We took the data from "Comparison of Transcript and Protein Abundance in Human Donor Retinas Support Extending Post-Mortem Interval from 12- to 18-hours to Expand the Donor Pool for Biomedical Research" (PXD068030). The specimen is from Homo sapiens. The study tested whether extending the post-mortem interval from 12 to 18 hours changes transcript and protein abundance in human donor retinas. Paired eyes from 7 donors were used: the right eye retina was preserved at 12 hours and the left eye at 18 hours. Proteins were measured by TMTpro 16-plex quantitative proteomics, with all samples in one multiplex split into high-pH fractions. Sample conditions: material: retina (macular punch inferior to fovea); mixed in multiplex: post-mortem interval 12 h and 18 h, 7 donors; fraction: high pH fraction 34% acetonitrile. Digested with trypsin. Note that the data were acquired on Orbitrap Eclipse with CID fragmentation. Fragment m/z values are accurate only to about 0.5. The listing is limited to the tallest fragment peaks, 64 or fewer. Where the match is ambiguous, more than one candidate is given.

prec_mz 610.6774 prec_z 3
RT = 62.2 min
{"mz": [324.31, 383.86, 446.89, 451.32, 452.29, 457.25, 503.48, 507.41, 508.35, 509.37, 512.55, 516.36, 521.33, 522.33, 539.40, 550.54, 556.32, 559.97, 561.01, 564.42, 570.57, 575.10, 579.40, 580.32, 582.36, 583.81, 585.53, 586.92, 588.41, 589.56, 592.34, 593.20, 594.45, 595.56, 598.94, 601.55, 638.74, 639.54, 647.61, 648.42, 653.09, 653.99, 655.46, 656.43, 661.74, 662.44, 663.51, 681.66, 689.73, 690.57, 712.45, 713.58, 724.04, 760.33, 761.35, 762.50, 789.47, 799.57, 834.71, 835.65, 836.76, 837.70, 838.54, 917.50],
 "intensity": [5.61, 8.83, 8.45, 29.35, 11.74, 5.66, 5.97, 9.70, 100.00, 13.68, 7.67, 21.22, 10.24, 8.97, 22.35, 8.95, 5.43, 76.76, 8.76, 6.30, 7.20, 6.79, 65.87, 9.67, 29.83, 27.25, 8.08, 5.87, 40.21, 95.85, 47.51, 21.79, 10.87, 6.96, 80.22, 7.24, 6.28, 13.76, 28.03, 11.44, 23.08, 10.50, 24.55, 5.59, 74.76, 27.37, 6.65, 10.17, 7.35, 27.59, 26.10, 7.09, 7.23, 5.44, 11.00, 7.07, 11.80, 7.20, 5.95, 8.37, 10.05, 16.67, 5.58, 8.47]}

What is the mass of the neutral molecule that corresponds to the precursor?
1829.010 Da, from (m/z − 1.00728) × 3.

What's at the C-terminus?
Lysine, symbol K.

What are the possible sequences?
1. [+304.2071]-WGIQQNSGFGK[+304.2071] (prob. 99%)

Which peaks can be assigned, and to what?
451.32 -> y1, 452.29 -> y1 isotope, 457.25 -> y6++, 507.41 -> b6-H2O++, 508.35 -> y2, 509.37 -> y2 isotope, 516.36 -> b6++, 521.33 -> y7++, 559.97 -> b7++, 579.40 -> b8-H2O++, 585.53 -> y8++, 588.41 -> b8++, 655.46 -> y3, 656.43 -> y3 isotope, 661.74 -> b9++, 690.57 -> b10++, 712.45 -> y4, 713.58 -> y4 isotope, 789.47 -> b4, 799.57 -> y5, 917.50 -> b5

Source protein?
UAP56-interacting factor (FYTTD1, Q96QD9), residues 72 to 82.